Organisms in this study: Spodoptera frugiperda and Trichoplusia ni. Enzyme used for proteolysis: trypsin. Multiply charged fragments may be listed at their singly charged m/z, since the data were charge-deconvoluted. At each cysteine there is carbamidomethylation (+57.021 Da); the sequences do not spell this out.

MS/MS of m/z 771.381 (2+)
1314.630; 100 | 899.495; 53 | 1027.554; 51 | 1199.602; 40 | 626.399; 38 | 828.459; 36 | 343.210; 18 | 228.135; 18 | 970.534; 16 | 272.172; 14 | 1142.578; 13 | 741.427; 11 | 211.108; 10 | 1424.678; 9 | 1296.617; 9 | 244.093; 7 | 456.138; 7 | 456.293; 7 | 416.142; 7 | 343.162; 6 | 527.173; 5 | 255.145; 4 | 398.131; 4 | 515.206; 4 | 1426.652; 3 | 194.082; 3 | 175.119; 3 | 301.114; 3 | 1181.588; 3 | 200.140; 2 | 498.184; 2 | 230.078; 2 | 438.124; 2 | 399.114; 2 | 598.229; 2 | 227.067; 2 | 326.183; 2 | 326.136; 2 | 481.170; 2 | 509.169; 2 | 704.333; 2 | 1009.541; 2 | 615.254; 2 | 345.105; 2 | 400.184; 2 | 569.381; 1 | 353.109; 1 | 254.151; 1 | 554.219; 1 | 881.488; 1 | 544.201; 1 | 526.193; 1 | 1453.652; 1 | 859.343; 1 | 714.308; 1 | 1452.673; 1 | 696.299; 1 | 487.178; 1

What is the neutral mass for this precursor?
Result 1540.747 Da; calc: (m/z − 1.00728) × 2.

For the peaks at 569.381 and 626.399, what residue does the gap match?
Here the gap is 57.018, a match for glycine (G) with its residue mass of 57.021.

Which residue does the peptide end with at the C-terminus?
Arginine [R].

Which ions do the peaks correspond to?
175.12 → y1 +R
272.17 → y2 +P
343.21 → y3 +A
456.29 → y4 +I
569.38 → y5 +L
626.40 → y6 +G
741.43 → y7 +D
828.46 → y8 +S
899.50 → y9 +A
970.53 → y10 +A
1027.55 → y11 +G
1142.58 → y12 +D
1199.60 → y13 +G
1314.63 → y14 +D
228.14 → b2 +VQ
343.16 → b3 +D
400.18 → b4 +G
515.21 → b5 +D
714.31 → b8 +GAA
255.15 → y2-NH3
326.18 → y3-NH3
881.49 → y9-H2O
1009.54 → y11-H2O
1181.59 → y13-H2O
1296.62 → y14-H2O
1424.68 → y15-H2O
211.11 → b2-NH3
326.14 → b3-NH3
498.18 → b5-NH3
554.22 → b6-H2O
696.30 → b8-H2O
200.14 → a2
230.08 → internal-GDG
244.09 → internal-QD
301.11 → internal-QDG
345.11 → internal-DGDG
416.14 → internal-QDGD

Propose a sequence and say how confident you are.
  VQDGDGAASDGLIAPR | 99%

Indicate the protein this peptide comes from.
Actin-associated protein FAM107A (LOC113502409, A0A7E5WGF1, Trichoplusia ni), residues 2 to 17.

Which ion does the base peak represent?
The ion observed at m/z 1314.630 is y14. It represents the last 14 residues (DGDGAASDGLIAPR), charge 1+.